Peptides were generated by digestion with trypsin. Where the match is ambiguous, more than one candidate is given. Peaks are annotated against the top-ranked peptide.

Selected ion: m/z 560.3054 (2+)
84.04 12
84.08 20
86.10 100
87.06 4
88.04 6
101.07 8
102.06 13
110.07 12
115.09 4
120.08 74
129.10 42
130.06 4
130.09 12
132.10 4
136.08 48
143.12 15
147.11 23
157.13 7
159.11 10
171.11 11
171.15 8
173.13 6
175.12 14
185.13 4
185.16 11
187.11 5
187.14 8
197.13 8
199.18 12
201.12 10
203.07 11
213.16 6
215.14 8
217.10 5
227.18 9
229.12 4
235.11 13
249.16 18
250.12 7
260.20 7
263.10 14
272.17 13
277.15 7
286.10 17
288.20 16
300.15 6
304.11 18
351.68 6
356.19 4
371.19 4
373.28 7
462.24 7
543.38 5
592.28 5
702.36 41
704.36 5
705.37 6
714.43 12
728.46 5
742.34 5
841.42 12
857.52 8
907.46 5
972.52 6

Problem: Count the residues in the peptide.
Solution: It contains 10 residues.

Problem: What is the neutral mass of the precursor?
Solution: Subtract 1.00728 from the m/z and multiply the result by 2: 1118.596 Da.

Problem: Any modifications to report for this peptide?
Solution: No, there is none to report.

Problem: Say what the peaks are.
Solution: 84.04 immonium E-H2O, 84.08 immonium K-NH3, 86.10 immonium L/I, 87.06 immonium N, 88.04 immonium D, 102.06 immonium E, 120.08 immonium F, 129.10 y1-H2O, 130.09 y1-NH3, 147.11 y1, 235.11 a2, 260.20 y2, 263.10 b2, 356.19 int. NAAV, 373.28 y3, 543.38 y5, 728.46 y7, 857.52 y8, 972.52 y9

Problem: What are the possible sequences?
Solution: FDENAAVIIK
Est. probability: 99%